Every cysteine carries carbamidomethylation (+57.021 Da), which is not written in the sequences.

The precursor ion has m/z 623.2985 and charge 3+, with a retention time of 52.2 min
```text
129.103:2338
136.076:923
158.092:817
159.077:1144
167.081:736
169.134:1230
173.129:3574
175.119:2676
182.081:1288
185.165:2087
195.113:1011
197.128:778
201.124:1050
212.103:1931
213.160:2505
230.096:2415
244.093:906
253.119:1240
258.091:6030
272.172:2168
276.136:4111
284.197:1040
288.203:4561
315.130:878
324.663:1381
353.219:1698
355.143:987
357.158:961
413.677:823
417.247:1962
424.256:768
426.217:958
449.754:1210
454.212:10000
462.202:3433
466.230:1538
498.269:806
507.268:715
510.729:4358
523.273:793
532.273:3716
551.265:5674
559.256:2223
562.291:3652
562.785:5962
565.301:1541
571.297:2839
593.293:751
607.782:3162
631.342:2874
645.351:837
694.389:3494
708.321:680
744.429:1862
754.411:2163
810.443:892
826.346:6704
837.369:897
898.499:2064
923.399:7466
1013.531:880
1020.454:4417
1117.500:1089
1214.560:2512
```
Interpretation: TVPCPVPPPPPCCHPR
Certainty: 99%
Could also be: none close
Mods: only the fixed ones
Elemental formula: C81H126N24O21S3
Theoretical neutral mass: 1866.8692 Da
Mass error: +2.4 ppm
Matched intensity: 43%
Bonds covered: 8 of 15
Assignments:
mz,ion
175.119,y1 +R
272.172,y2 +P
826.346,y6
413.677,y6(2+)
923.399,y7 +P
462.202,y7(2+)
1020.454,y8 +P
510.729,y8(2+)
1117.500,y9 +P
559.256,y9(2+)
1214.560,y10 +P
607.782,y10(2+)
201.124,b2 +TV
158.092,y1-NH3
173.129,a2
355.143,int. PCP
357.158,int. VPC
454.212,int. VPCP
551.265,int. PCPVP

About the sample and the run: Sampled organism(s): Homo sapiens. Acquired with HCD fragmentation.